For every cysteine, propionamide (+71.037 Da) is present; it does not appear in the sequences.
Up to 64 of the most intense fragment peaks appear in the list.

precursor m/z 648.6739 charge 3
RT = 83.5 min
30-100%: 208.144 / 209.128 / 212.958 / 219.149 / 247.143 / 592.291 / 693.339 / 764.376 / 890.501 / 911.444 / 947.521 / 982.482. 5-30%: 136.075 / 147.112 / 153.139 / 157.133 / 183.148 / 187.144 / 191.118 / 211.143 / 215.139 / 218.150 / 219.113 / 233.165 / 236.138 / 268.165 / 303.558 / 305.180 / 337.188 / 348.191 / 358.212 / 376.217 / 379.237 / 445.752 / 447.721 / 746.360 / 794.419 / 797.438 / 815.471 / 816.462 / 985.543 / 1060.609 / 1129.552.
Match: FVTPLGSIFAFATSEASAK
Confidence: 0.99
PTMs: none
Monoisotopic mass: 1943.0040 Da
Mass error: -2.1 ppm
Explained intensity: 60%
Bonds covered: 12 of 18
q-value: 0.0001
Source protein: Glycolipid transfer protein domain containing 2 (GLTPD2, G3MZU1)
Location: 110-128
Neutral mass: 1943.000 Da
Residues the ladder does not order: F1-V2, P4-I8, S14-E15
Fragment annotation:
147.11 → y1
183.15 → int. PL-CO
191.12 → int. FA-CO
211.14 → int. PL
218.15 → y2
219.11 → int. FA
219.15 → a2
247.14 → b2
268.17 → int. PLG
305.18 → y3
348.19 → b3
358.21 → y4-H2O
376.22 → y4
592.29 → y6
693.34 → y7
746.36 → y8-H2O
764.38 → y8
815.47 → b8
911.44 → y9
982.48 → y10
1129.55 → y11

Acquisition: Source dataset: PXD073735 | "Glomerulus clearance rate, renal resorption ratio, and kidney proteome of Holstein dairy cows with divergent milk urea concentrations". The specimen is from Bos taurus. The sample: strain: German Holstein; material: kidney cortex and medulla; medium: total mixed ration, 15% crude protein. The digest was prepared with trypsin. Recorded on Q Exactive HF.